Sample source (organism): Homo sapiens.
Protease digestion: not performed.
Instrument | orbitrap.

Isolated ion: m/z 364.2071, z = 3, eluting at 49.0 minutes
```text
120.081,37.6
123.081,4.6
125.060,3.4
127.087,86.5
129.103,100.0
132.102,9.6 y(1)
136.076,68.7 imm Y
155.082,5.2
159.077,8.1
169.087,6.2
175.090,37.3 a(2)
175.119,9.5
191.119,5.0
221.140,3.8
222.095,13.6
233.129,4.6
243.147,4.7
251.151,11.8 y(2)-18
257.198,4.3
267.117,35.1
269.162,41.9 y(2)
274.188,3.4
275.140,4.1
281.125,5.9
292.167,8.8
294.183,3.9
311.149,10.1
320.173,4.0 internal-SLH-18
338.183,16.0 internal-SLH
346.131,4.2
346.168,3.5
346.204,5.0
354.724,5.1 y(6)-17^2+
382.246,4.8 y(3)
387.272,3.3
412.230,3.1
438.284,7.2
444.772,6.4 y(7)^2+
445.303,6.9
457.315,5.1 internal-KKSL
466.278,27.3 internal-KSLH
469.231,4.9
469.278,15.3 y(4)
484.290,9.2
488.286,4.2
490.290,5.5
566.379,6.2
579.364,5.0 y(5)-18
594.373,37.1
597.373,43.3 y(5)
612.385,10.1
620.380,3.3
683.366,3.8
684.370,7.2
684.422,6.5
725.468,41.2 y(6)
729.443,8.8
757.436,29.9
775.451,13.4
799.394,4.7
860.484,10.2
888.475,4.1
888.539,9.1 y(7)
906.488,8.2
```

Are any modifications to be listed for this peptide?
None.

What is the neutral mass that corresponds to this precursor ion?
Computed: 1089.599 Da. Method: (m/z − 1.00728) × 3.

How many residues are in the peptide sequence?
9 residues.

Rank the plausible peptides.
1) AMYKKSLHI, probability 99%